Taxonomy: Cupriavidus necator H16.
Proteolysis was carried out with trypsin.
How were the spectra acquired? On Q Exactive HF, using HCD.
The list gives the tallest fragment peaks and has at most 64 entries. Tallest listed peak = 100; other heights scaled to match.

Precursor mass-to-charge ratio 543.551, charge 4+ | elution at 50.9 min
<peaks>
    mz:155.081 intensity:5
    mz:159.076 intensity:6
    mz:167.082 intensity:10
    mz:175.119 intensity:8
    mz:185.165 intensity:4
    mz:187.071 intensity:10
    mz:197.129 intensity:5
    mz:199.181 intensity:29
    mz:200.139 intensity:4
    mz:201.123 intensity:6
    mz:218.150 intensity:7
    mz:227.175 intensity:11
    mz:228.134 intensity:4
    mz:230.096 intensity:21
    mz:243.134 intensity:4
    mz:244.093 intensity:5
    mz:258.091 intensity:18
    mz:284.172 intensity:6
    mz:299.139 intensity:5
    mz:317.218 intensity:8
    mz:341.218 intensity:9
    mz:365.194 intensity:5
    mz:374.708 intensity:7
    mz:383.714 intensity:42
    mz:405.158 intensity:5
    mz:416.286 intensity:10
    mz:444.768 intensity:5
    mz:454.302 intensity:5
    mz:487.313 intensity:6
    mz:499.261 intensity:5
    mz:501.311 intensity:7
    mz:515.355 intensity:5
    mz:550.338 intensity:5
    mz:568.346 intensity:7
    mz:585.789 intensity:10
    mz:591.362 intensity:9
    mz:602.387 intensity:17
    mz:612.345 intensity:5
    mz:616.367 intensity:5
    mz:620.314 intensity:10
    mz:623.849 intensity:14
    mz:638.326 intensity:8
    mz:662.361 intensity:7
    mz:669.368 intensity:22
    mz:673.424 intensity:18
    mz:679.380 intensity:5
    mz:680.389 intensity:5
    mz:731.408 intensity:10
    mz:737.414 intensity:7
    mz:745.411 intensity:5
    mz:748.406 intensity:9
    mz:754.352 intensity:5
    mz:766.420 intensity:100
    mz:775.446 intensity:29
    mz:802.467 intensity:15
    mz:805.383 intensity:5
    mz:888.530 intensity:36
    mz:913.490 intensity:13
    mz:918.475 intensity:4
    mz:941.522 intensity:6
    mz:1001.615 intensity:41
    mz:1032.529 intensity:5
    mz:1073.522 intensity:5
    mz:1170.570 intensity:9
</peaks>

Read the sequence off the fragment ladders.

Given a precursor m/z of 543.551 and a charge of 4+, the neutral mass equals 2170.175 Da.

Series: y; read from: C-terminus; start: water plus a proton (19.018):
y2 284.172: +265.154 = tentatively H + K, order unknown
y4 499.261: +215.089 = tentatively N + T, or Q + S, order unknown
y5 612.345: +113.084 = L/I
y6 669.368: +57.023 = G
y7 766.420: +97.052 = P
y8 913.490: +147.070 = F
y9 1073.522: +160.032 = C(+57.02)
y10 1170.570: +97.048 = P
From the last y ion up to MH+: 1000.61 = residues not identified by this step

With a proton (1.007) as the starting point, the b ladder from the N-terminus reads:
b2 227.175: +226.168 = a gap consistent with L/I + L/I
b3 341.218: +114.043 = N
b4 454.302: +113.084 = L/I
b5 591.362: +137.060 = H
b7 775.446: +184.084 = tentatively P + S, order unknown
b8 888.530: +113.084 = L/I
b9 1001.615: +113.085 = L/I

Combined: [226.168 Da]NLH[184.084 Da]LLPC(+57.02)FPGL[215.089 Da][265.154 Da]. These steps give only the mass of each gap. Leu and Ile weigh the same, so both are written L.

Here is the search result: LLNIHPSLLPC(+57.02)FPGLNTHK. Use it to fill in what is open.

226.168 = LL (calculated 226.168)
184.084 = PS (calculated 184.085)
215.089 = NT (calculated 215.091)
265.154 = HK (calculated 265.154)
Peptide mass: 2170.172 Da (calculated).

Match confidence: confident
Assignments: [(155.08, "int. PG"), (199.18, "a2"), (200.14, "int. LN-CO"), (201.12, "int. SL"), (227.18, "b2"), (228.13, "int. LN"), (230.10, "int. PC(+57.02)-CO"), (258.09, "int. PC(+57.02)"), (284.17, "y2"), (341.22, "b3"), (365.19, "int. NIH"), (374.71, "y7-H2O 2+"), (383.71, "y7 2+"), (405.16, "int. PC(+57.02)F"), (444.77, "b8 2+"), (454.30, "b4"), (499.26, "y4"), (501.31, "b9 2+"), (585.79, "y10 2+"), (591.36, "b5"), (612.35, "y5"), (620.31, "int. PGLNTH"), (669.37, "y6"), (748.41, "y7-H2O"), (766.42, "y7"), (775.45, "b7"), (888.53, "b8"), (913.49, "y8"), (1001.62, "b9"), (1073.52, "y9"), (1170.57, "y10")]